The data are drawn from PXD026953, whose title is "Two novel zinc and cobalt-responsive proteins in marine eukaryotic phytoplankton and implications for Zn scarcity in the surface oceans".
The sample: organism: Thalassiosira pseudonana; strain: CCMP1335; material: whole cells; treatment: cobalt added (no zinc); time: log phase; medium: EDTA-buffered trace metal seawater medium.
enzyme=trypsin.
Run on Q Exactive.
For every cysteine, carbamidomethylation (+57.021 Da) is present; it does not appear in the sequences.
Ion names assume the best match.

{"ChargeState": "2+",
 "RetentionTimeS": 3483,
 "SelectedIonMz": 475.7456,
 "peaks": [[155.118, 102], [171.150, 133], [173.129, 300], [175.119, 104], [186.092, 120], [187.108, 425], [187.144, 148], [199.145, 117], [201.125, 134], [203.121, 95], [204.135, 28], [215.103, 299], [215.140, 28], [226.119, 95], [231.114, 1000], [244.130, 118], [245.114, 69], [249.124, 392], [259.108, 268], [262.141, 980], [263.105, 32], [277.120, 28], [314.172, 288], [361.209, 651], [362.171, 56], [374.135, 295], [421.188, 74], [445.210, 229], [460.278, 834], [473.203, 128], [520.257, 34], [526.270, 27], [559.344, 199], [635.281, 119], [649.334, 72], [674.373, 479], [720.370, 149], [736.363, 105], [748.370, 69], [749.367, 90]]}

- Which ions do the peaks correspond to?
  171.150 internal VV-CO | 187.108 internal DV-CO | 199.145 internal VV | 215.103 internal DV | 244.130 y2-H2O | 245.114 y2-NH3 | 249.124 a2 | 259.108 b2-H2O | 262.141 y2 | 263.105 internal FD | 277.120 b2 | 314.172 internal DVV | 361.209 y3 | 362.171 internal FDV | 374.135 b3-H2O | 460.278 y4 | 473.203 b4-H2O | 559.344 y5 | 674.373 y6

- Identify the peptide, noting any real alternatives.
  EFDVVVDK - 99%
Probably mixed in: SLLDVGCGK (2+), giving 201.125 b2 | 204.135 y2 | 421.188 y4 | 520.257 y5 | 635.281 y6 | 748.370 y7